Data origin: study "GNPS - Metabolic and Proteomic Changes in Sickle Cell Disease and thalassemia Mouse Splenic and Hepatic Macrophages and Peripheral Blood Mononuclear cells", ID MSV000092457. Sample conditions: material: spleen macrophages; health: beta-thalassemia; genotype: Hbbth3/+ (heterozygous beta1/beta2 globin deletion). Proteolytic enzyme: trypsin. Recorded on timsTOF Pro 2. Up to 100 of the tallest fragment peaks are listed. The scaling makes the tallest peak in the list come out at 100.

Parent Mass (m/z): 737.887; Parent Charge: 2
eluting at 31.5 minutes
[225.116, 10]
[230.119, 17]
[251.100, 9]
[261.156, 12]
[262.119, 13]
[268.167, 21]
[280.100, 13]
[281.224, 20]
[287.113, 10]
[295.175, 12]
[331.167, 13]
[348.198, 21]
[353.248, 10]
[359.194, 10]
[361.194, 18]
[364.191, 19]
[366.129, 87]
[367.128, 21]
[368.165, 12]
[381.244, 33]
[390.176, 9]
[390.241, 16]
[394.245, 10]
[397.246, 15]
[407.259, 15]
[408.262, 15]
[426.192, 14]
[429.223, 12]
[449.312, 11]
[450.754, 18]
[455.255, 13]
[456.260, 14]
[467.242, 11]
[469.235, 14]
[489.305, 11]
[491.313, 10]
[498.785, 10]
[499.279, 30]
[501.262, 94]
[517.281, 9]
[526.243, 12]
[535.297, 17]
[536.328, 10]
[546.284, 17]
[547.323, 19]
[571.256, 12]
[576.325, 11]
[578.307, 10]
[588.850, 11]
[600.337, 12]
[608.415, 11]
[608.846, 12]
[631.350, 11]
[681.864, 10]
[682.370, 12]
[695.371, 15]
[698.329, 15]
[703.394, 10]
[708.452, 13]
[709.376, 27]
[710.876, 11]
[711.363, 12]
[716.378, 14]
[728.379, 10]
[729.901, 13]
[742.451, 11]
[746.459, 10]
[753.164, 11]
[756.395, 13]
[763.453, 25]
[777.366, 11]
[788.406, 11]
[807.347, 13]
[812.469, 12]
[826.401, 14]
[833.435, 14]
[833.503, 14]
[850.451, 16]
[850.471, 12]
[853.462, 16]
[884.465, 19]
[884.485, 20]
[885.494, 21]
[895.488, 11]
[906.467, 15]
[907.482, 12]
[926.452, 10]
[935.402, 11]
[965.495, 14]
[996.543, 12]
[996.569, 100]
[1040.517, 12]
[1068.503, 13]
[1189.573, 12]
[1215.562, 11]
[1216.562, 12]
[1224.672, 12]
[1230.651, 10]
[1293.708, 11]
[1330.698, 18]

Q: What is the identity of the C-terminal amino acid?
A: It is lysine (K).

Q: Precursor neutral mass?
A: Using (m/z − 1.00728) × 2, the mass is 1473.759 Da.

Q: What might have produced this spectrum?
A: SYDLPHLQNFIK
Estimated confidence: very strong

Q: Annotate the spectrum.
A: y8 (996.57); b3 (366.13); y3-NH3 (390.24); y3 (407.26); b7 (826.40); b9 (1068.50); b10 M+1 (1216.56); y10 (1224.67); b9-NH3²⁺ (526.24); b10 (1215.56); y8²⁺ (498.79); b2 (251.10)

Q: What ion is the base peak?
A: m/z 996.569 is due to y8, that is, the last 8 residues (PHLQNFIK), charge 1+.

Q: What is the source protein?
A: Bis(5'-adenosyl)-triphosphatase enpp4 (Enpp4, Q8BTJ4), residues 46 to 57.